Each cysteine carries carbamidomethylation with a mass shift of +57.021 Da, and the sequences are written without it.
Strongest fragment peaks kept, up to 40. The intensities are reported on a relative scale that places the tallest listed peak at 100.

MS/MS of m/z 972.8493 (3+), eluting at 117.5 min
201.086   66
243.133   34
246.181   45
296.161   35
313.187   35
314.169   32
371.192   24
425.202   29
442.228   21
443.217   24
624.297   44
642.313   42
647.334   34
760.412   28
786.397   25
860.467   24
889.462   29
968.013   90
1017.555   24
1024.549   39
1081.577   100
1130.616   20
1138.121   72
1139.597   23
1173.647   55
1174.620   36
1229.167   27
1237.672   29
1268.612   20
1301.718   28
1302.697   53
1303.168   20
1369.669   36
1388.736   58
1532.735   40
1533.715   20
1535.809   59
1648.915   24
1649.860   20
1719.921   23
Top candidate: EALEQAINISQALFSGNIKELSAQDVK
Conf.: confident, 99%
Calculated monoisotopic mass: 2915.5240 Da | Precursor error: +0.7 ppm | Bond coverage: 18 of 26 | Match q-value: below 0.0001 | From protein: Tyrosine--tRNA ligase (tyrS, A0ABM5LZV2) | Protein positions: 312-338 | Organism: Bacillus atrophaeus | Observed mass: 2915.526 Da | Residues the ladder does not order: E1-A2, S10-Q11, G16-I18, S22-D25, V26-K27
Labelled peaks: 201.086 [b2] | 243.133 [int(LE)] | 246.181 [y2] | 296.161 [b3-H2O] | 313.187 [int(QAI)] | 314.169 [b3] | 371.192 [int(LEQ)] | 425.202 [b4-H2O] | 442.228 [int(ALEQ)] | 443.217 [b4] | 624.297 [b6-H2O] | 642.313 [b6] | 647.334 [y6] | 760.412 [y7] | 860.467 [y16++] | 889.462 [y8] | 968.013 [y18++] | 1017.555 [y9] | 1024.549 [y19++] | 1081.577 [y20++] | 1138.121 [y21++] | 1173.647 [y22++] | 1229.167 [y23-NH3++] | 1237.672 [y23++] | 1301.718 [y12] | 1388.736 [y13] | 1535.809 [y14] | 1648.915 [y15] | 1719.921 [y16]

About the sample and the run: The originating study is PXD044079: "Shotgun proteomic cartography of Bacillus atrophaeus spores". Taxonomy: Bacillus atrophaeus ATCC 9372. Proteins were digested with trypsin. The instrument was Q Exactive HF.